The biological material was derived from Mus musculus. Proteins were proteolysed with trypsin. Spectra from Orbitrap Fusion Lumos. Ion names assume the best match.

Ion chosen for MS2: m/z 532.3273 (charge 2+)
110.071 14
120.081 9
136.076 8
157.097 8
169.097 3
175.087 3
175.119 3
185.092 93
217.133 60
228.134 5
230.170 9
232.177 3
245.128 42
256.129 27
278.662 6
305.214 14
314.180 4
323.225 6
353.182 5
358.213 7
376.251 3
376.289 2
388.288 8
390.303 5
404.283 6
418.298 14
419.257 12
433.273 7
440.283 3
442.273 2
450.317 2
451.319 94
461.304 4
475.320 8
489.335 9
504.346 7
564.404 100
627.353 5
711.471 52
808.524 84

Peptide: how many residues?
Its length is 7 residues.

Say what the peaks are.
| m/z | ion |
|---|---|
| 451.32 | y1 |
| 564.40 | y2 |
| 711.47 | y3 |
| 808.52 | y4 |
| 440.28 | y5²⁺ |
| 185.09 | b2 |
| 256.13 | b3 |
| 353.18 | b4 |
| 157.10 | a2 |
| 228.13 | a3 |
| 169.10 | int AP |
| 217.13 | int PF-CO |
| 245.13 | int PF |
| 358.21 | int PFL |
| 120.08 | imm. F |
| 305.21 | whole tag |

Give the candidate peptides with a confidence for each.
- [Acetyl]-AAAPFLK[TMTpro] (high)

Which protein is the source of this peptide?
Alpha-mannosidase 2C1 (Man2c1, Q91W89), residues 2 to 8.

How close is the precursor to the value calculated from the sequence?
Referenced to the computed m/z of 532.3272, the error is +0.2 ppm.

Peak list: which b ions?
b2, b3 and b4.